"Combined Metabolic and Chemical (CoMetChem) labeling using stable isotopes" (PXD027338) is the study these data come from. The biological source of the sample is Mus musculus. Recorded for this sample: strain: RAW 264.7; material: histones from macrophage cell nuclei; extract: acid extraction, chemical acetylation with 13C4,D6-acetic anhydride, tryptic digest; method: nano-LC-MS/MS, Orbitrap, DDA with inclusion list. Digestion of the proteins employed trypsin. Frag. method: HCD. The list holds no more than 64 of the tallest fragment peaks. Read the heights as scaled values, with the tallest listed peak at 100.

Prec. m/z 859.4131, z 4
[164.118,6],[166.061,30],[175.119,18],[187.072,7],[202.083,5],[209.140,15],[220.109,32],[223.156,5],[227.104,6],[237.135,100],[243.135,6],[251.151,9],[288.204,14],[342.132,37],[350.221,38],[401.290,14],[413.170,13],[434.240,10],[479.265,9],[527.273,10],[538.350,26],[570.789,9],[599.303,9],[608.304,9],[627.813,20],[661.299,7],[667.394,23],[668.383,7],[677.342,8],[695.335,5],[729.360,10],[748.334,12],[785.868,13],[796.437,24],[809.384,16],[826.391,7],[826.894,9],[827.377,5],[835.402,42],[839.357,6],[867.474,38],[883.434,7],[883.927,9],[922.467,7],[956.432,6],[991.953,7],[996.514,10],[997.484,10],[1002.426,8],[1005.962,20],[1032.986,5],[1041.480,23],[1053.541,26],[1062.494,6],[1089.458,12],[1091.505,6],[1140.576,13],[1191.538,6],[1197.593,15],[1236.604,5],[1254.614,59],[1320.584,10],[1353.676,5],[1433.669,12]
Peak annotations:
ion	m/z
y1	175.119
y2	288.204
y3	401.290
y4	538.350
y5	667.394
y6	796.437
y7	867.474
y7++	434.240
y8	996.514
y9	1053.541
y9++	527.273
y10	1140.576
y10++	570.789
y11	1197.593
y11++	599.303
y12	1254.614
y12++	627.813
y13	1353.676
y13++	677.342
y17++	883.434
b2	237.135
b3	350.221
b4	479.265
b5	608.304
b6	695.335
b7	809.384
b8	922.467
b12++	729.360
b14++	835.402
b15++	883.927
b17++	1005.962
b18++	1041.480
y12-H2O	1236.604
b14-H2O++	826.391
b14-NH3++	826.894
a2	209.140
int DA	187.072
int SN	202.083
int HL-CO	223.156
int EP	227.104
int LE	243.135
int HL	251.151
int EPD	342.132
int PEDA	413.170
Match: VHLEESNLSYREPDPEDAVGGSGEAEEHLIR 99%
Elemental formula: C145H224N42O55
Monoisotopic mass: 3433.6022 Da
Cleavages seen: 24 of 30
Measured neutral mass: 3433.623 Da
Residues whose order the peaks leave open: V1-H2, S9-E12, P13-D14, E16-D17